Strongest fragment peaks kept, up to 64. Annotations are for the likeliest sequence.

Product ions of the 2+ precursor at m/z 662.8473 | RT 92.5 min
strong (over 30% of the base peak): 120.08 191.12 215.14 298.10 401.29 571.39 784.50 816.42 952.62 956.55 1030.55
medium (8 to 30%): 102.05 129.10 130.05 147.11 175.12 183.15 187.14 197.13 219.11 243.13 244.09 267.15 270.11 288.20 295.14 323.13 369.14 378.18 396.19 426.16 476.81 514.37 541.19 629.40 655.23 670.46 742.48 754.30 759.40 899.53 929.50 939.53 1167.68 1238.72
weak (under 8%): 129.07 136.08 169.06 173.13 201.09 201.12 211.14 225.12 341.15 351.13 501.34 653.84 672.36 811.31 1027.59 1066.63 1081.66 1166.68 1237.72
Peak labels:
  175.12 y1
  672.36 y6
  759.40 y7
  816.42 y8
  929.50 y9
  1030.55 y10
  295.14 b2
  396.19 b3
  378.18 b3-H2O
  267.15 a2
  653.84 prec-H2O 2+
  102.05 E immonium
  120.08 F immonium
Potential peptides:
1) FFTIGSAELSPR | secure
Elemental formula: C61H93N15O18
Error: -1.7 ppm
Bond coverage: 6 of 11
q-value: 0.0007
Precursor neutral mass: 1323.680 Da
Peptide ends: one end was not made by the enzyme

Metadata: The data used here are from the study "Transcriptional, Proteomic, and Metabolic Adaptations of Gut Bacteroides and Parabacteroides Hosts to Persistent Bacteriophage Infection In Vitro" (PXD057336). Proteins were proteolysed with trypsin. Run on Orbitrap Exploris 480, fragmented with HCD.